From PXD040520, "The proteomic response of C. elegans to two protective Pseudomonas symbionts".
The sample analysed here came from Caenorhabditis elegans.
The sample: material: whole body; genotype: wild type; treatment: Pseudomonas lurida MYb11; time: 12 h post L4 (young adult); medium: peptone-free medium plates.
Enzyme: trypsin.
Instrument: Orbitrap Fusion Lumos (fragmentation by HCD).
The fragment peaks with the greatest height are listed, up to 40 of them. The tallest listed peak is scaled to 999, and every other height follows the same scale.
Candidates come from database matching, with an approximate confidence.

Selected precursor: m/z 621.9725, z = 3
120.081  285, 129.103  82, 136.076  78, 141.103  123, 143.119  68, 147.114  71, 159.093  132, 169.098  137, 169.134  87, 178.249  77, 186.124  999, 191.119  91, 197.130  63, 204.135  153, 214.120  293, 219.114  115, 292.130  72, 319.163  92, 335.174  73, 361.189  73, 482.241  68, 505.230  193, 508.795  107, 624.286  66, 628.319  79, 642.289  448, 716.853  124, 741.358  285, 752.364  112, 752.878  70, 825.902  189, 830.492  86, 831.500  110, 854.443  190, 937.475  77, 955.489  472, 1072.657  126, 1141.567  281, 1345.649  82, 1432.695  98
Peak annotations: y1 147.114, y2 204.135, y3 319.163, y5 505.230, y6 642.289, y7 741.358, y8 854.443, y9 955.489, y10 1141.567, y12 1345.649, y13 1432.695, y13(2+) 716.853, y14(2+) 752.364, y15(2+) 825.902, b2 214.120, b3 361.189, y1-H2O 129.103, y9-H2O 937.475, a2 186.124, int(FA-CO) 191.119, int(FA) 219.114, int(SGF) 292.130, immonium F 120.081, immonium W 159.093
Interpretation: NVFASGFWTIVHGEDGK
Match probability: 99%
Mods: none
Theoretical neutral mass: 1862.8951 Da
Mass error: +0.3 ppm
Matched intensity: 78%
Bonds covered: 13 of 16
From protein: Regulator of chromosome condensation (ran-3, Q18211)
Position in protein: 373-389
Organism: Caenorhabditis elegans
Neutral mass: 1862.896 Da
Order not fixed by the main ion series: N1-V2, G6-F7, G13-E14